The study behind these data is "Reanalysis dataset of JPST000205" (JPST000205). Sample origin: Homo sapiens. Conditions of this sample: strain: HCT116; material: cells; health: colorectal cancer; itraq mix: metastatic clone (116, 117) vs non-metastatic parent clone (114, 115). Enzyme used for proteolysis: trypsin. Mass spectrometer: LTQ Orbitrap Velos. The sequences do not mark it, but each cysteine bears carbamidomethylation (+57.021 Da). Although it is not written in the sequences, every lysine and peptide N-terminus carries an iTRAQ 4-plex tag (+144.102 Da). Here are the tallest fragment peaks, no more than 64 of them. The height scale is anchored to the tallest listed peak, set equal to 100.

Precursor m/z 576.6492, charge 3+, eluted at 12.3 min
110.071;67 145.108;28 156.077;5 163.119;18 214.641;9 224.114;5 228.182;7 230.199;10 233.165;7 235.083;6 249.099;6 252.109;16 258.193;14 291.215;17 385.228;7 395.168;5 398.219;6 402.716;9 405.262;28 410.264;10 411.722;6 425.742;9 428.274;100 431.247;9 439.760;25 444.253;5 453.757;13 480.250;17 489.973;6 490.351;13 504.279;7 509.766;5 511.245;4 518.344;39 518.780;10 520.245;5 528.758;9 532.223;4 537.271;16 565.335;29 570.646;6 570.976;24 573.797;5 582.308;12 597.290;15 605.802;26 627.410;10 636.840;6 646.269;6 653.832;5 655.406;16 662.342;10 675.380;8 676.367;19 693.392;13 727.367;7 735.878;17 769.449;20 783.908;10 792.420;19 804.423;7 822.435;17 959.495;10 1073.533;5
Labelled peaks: y1 291.215, y2 428.274, y2++ 214.641, y3 565.335, y4 693.392, y5 822.435, y5++ 411.722, y6 959.495, y6++ 480.250, y7 1073.533, y7++ 537.271, y8++ 605.802, y9++ 662.342, y10++ 735.878, b1 258.193, b2 405.262, b3 518.344, b4 655.406, b5 769.449, b5++ 385.228, b6++ 453.757, b8++ 582.308, y2-H2O 410.264, y4-H2O 675.380, y4-NH3 676.367, y5-H2O 804.423, y5-H2O++ 402.716, y7-NH3++ 528.758, y8-NH3++ 597.290, y9-NH3++ 653.832, y10-NH3++ 727.367, b7-NH3++ 509.766, b8-NH3++ 573.797, a1 230.199, a3 490.351, a4 627.410, precursor-H2O+++ 570.646, precursor-NH3+++ 570.976, HN-CO internal 224.114, HN internal 252.109, HEQ internal 395.168, FIH internal 398.219, HEQH internal 532.223, immonium H 110.071, whole tag 145.108
ID: LFIHNHEQHHK (99%)
Modifications: only the fixed ones
Intensity explained: 81%
Bond coverage: 10 of 10
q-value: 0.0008
Protein: Procollagen-lysine,2-oxoglutarate 5-dioxygenase 1 (PLOD1, Q02809)
Position in protein: 320-330